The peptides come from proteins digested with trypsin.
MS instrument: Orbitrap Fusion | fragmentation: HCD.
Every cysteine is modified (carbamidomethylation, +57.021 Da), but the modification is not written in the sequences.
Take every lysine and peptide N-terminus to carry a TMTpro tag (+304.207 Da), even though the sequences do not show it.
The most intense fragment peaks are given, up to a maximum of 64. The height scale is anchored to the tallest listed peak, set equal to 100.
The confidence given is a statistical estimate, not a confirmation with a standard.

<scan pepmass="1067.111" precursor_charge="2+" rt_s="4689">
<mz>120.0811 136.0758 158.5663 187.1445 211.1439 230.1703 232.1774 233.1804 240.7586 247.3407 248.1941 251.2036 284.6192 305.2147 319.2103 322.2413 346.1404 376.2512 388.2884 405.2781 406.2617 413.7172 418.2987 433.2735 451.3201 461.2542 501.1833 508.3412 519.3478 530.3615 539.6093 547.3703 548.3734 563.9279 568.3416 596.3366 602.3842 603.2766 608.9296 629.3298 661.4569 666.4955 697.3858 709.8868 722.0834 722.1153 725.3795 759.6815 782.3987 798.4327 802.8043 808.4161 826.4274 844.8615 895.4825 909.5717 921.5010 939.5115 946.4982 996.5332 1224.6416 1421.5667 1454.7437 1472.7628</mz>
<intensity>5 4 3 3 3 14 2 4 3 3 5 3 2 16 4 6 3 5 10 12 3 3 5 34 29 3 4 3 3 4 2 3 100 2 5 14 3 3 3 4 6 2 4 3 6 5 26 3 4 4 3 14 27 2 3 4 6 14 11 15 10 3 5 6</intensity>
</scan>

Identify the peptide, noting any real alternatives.
QYETIGLDFTIPK (firm, 99%)

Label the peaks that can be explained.
immonium F: 120.0811
immonium Y: 136.0758
IP internal: 211.1439
intact tag: 305.2147
a1: 405.2781
b1: 433.2735
y1: 451.3201
y2-H2O: 530.3615
y2: 548.3734
a2: 568.3416
b2: 596.3366
y3: 661.4569
a3: 697.3858
b3: 725.3795
a4: 798.4327
b4-H2O: 808.4161
b4: 826.4274
y5: 909.5717
b5-H2O: 921.5010
b5: 939.5115
b6: 996.5332
b8: 1224.6416
b10-H2O: 1454.7437
b10: 1472.7628

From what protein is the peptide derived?
Proteasome activator complex subunit 4 (Psme4, A0A0G2KAX0), residues 1108 to 1120.

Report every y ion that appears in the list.
y1, y2, y3 and y5.